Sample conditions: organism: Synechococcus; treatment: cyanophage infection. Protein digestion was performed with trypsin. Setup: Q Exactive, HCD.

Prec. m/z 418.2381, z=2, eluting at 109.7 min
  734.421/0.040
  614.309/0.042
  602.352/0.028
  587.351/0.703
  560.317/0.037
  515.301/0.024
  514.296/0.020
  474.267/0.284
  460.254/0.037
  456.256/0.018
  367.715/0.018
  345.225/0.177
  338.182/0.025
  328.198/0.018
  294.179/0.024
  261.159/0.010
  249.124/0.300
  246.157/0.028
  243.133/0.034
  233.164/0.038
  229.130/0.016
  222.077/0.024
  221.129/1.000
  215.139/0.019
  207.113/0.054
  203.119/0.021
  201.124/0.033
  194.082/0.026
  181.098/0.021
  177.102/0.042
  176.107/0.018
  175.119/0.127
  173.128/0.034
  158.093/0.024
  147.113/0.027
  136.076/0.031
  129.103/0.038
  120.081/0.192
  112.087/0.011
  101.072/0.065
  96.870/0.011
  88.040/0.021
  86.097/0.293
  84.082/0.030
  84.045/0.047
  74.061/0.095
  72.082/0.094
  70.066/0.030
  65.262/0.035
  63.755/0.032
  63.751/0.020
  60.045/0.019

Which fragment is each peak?
y1 175.119 | y2 246.157 | y3 345.225 | y4 474.267 | y5 587.351 | y5^2 294.179 | y6 734.421 | y6^2 367.715 | b2 249.124 | y1-17 158.093 | y2-17 229.130 | y3-17 328.198 | y4-18 456.256 | a1 74.061 | a2 221.129 | int(LE-28) 215.139 | int(FL-28) 233.164 | int(LE) 243.133 | int(FL) 261.159 | imm V 72.082 | imm E-18 84.045 | imm L/I 86.097 | imm R-17 112.087 | imm F 120.081

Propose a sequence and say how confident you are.
TFLEVAR 0.99

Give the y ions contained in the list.
y1, y2, y3, y4, y5 and y6.

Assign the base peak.
Peak m/z 221.129 -> a2: the first 2 residues (TF), charge 1+, minus CO.

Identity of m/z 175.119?
The identity of the m/z 175.119 peak is y1: the last residue (R), charge 1+.